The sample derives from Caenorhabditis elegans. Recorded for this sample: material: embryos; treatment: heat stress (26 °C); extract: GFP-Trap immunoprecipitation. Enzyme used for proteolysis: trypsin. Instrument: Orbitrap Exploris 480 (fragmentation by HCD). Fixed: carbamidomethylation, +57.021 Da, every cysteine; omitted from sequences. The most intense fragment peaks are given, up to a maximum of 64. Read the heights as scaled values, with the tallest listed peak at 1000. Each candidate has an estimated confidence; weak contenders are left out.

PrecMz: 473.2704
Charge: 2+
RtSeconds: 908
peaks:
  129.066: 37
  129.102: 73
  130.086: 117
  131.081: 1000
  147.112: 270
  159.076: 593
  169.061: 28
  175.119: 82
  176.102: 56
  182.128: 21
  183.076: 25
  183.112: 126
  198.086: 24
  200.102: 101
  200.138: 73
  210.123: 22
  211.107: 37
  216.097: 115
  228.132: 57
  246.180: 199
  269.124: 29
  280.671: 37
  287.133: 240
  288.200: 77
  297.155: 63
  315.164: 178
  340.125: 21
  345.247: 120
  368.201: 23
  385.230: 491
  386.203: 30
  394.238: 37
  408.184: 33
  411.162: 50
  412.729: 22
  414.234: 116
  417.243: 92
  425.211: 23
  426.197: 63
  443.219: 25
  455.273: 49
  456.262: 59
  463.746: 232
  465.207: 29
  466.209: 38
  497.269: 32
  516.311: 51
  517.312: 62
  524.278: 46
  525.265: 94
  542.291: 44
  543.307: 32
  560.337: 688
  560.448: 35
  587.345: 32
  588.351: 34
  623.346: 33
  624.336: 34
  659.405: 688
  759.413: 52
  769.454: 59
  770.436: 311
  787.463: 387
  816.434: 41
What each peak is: {"y1-H2O+": 129.102, "y1-NH3+": 130.086, "a2+": 131.081, "y1+": 147.112, "b2+": 159.076, "internal-SQ-H2O": 198.086, "internal-AQ": 200.102, "internal-QV-CO": 200.138, "internal-SQ": 216.097, "internal-QV": 228.132, "y2+": 246.180, "b3-H2O+": 269.124, "y5++": 280.671, "b3+": 287.133, "internal-QVS-H2O": 297.155, "internal-QVS": 315.164, "y3+": 345.247, "y7-H2O++": 385.230, "b4+": 386.203, "y7++": 394.238, "internal-VSQV": 414.234, "y5-NH3+": 543.307, "y5+": 560.337, "y6+": 659.405, "y7-H2O+": 769.454, "y7-NH3+": 770.436, "y7+": 787.463}
Interpretation: SAQVSQVVK 0.99
Calculated monoisotopic mass: 944.5291 Da; Precursor error: -3.0 ppm; Matched intensity: 77%; Bond coverage: 6 of 8; From protein: DNA replication licensing factor mcm-5 (mcm-5, Q21902); Precursor neutral mass: 944.526 Da